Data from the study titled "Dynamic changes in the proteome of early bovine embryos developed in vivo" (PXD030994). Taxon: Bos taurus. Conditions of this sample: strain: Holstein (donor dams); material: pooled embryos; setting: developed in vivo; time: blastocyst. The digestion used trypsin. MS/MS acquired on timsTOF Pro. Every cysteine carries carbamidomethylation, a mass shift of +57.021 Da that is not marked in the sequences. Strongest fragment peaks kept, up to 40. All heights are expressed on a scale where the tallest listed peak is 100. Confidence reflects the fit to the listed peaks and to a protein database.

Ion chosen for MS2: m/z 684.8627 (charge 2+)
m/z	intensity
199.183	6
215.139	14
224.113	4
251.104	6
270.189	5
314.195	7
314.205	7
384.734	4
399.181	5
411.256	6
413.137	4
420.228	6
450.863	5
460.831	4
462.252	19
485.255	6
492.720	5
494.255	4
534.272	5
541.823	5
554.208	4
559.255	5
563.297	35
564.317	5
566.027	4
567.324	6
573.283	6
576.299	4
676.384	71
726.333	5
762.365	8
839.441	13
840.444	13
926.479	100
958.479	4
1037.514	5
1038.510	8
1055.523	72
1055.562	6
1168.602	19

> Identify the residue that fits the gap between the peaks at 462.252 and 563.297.
The gap comes to 101.045. The residue that fits is threonine (T), residue mass 101.048.

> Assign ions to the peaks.
462.252 (y4), 563.297 (y5), 676.384 (y6), 839.441 (y7), 420.228 (y7^2), 926.479 (y8), 1055.523 (y9), 1168.602 (y10), 314.205 (b3), 1037.514 (y9-H2O), 1038.510 (y9-NH3), 576.299 (y10-NH3^2), 215.139 (int. LT), 840.444 (y7+i)

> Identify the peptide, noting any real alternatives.
  SILESYLTDSIK (prob. 0.99)

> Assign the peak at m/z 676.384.
The m/z 676.384 peak is y6, meaning the last 6 residues (LTDSIK), charge 1+.

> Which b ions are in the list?
b3.